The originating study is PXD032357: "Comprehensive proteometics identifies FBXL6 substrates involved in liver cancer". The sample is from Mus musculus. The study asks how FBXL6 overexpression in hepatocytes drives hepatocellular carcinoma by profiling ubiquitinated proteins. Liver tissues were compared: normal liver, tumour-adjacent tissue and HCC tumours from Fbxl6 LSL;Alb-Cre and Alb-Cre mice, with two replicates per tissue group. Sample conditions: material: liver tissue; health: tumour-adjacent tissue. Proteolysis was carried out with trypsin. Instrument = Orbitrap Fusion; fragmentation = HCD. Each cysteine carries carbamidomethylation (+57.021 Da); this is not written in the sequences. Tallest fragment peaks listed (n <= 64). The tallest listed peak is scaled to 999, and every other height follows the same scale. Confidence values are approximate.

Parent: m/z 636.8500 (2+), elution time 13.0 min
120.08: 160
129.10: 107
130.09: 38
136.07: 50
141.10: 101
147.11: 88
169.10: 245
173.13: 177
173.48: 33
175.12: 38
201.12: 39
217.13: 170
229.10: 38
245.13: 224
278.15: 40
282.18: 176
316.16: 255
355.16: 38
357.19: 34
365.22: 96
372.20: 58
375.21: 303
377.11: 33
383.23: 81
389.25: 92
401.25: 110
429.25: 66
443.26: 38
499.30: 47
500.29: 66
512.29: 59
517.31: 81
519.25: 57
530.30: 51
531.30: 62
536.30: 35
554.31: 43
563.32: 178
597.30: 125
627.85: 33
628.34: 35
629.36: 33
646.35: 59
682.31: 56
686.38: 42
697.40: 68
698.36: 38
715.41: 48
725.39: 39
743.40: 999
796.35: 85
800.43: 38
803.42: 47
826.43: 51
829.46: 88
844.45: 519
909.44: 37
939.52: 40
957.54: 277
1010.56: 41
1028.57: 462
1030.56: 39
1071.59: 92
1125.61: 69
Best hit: FPALTPEQK[GG]K
Probability: 0.99
Not ruled out: none
Calculated monoisotopic mass: 1271.6874 Da | Error: -1.5 ppm | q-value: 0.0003 | Protein: Fructose-bisphosphate aldolase B (Aldob, Q91Y97) | Protein's organism: Mus musculus | Measured neutral mass: 1271.685 Da
Assigned peaks: y1 147.11, y2 389.25, y3 517.31, y4 646.35, y5 743.40, y5^2+ 372.20, y6 844.45, y7 957.54, y8 1028.57, y9^2+ 563.32, b2 245.13, b3 316.16, b4 429.25, b5 530.30, y1-H2O 129.10, y1-NH3 130.09, y3-H2O 499.30, y5-H2O 725.39, y7-H2O 939.52, y8-H2O 1010.56, y9-H2O^2+ 554.31, b5-H2O 512.29, a2 217.13, a4 401.25, precursor-H2O^2+ 627.85, precursor-NH3^2+ 628.34, int(PA-CO) 141.10, int(PA) 169.10, int(PAL) 282.18, int(PEQ) 355.16, int(PALT) 383.23, int(PEQK[GG]) 597.30, imm F 120.08